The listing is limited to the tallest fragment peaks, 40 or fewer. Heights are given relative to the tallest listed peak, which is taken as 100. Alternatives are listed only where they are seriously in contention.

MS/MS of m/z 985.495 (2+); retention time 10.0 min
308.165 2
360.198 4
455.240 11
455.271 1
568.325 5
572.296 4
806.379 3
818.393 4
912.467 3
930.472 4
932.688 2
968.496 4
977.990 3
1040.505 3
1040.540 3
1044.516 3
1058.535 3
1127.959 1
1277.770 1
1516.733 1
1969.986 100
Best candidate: GHIFLQTDQPVYNPGQR
Posterior probability: 90%
Share of listed intensity explained: 80%; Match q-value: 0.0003
Fragment ions:
y_3	360.20
b_4	455.24
b_5	568.33
b_8	912.47
y_8	930.47
b_9	1040.51
y_9	1058.54
precursor	1969.99

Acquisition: Protease for the digest: trypsin.